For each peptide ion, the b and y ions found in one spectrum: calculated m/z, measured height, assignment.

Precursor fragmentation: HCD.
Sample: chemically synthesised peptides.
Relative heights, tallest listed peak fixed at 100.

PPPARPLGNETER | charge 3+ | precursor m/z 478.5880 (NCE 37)
175.119 15 y1
195.113 2 b2
304.162 1 y2
405.209 5 y3
458.230 2 y8 2+
536.281 1 y9 2+
571.799 6 y10 2+
620.326 100 y11 2+
648.295 1 y5
668.852 45 y12 2+
705.316 3 y6
915.453 19 y8

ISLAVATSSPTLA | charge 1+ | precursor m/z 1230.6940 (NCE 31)
201.123 18 b2
203.139 7 y2
314.207 17 b3
385.245 50 b4
401.239 100 y4
484.313 24 b5
488.271 20 y5
555.350 22 b6
656.398 9 b7

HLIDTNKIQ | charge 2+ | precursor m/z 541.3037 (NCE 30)
240.134 7 b4 2+
251.150 100 b2
260.160 44 y2
411.727 22 b7 2+
718.373 4 y6
822.447 41 b7
831.457 52 y7
944.541 33 y8